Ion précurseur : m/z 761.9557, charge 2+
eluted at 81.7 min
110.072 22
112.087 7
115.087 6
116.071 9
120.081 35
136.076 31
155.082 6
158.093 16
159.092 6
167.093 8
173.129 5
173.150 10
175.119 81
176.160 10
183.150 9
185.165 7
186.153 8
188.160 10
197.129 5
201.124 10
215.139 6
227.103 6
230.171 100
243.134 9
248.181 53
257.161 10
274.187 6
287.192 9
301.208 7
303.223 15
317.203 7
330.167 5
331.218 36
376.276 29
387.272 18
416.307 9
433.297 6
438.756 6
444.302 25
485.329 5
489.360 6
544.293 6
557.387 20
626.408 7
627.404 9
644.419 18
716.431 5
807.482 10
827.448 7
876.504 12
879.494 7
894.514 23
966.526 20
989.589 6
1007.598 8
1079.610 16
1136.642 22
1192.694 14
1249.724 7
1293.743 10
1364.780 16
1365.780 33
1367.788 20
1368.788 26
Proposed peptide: (tmt)-TLLSYSLELVR
Probability correct: 99%
Competing matches: none found
PTMs: a TMT 6/10/11-plex tag on the N-terminus; Chemical formula: C67[13C]4H120N15[15N]O20; Calculated mass: 1521.8969 Da; Precursor mass error: -0.1 ppm; Share of listed intensity explained: 59%; Bonds covered: 10 of 10; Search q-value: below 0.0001; Neutral mass: 1521.897 Da; Order not fixed by the main ion series: none
Ion assignments:
tag ion: 230.171
y1: 175.119
b1: 331.218
imm Y: 136.076
b2: 444.302
b6: 894.514
b8: 1136.642
y8: 966.526
b3: 557.387
y3: 387.272
b4: 644.419
y9: 1079.610
y1-NH3: 158.093
a1: 303.223
y10: 1192.694
b6-H2O: 876.504
int(LS): 201.124
b5: 807.482
y2-NH3: 257.161
a2: 416.307
int(LE): 243.134
b7: 1007.598
y7: 879.494
imm R-NH3: 112.087
b9: 1249.724
b4-H2O: 626.408
int(LE-CO): 215.139
y2: 274.187
b7-H2O: 989.589
y6: 716.431
int(LS-CO): 173.129
int(SLE): 330.167

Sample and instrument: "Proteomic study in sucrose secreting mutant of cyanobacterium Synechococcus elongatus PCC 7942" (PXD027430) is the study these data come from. Sample organism: Synechococcus elongatus PCC 7942 = FACHB-805. Conditions of this sample: strain: PCC 7942. Proteins were subjected to digestion with trypsin. Instrument of acquisition: Q Exactive HF.